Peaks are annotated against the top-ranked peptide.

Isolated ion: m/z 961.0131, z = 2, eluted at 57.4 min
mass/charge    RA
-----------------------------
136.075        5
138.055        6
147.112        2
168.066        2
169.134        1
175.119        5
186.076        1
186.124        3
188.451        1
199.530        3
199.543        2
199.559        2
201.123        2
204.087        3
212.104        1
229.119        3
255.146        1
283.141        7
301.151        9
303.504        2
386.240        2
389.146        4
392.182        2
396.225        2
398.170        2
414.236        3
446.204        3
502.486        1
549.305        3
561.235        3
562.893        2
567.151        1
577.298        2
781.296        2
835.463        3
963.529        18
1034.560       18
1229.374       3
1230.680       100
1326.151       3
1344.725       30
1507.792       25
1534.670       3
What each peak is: [(175.119, "y1 +R"), (835.463, "y7"), (963.529, "y9 +GA"), (1034.560, "y10 +A"), (1230.680, "y12 +PV"), (1344.725, "y13 +N"), (1507.792, "y14 +Y"), (186.124, "b2 +GK"), (301.151, "b3 +D"), (414.236, "b4 +I"), (577.298, "b5 +Y"), (283.141, "b3-H2O"), (396.225, "b4-H2O"), (386.240, "a4"), (549.305, "a5"), (201.123, "internal DI-CO"), (212.104, "internal NP"), (229.119, "internal DI"), (392.182, "internal DIY"), (136.075, "imm Y")]
Assignment: GKDIYNPVAGAEATIVFR
Chance of being right: 99%
Competing matches: none
Mods: none
Formula: C87H137N23O26
Precursor error: +0.6 ppm
Explained intensity: 82%
Residues the ladder does not order: G1-K2, P7-V8, G10-A11, E12-F17

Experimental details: The specimen is from Schistosoma mansoni. Conditions of this sample: material: esophageal fragment; time: adult, 45 days after mouse infection. The proteins underwent trypsin digestion.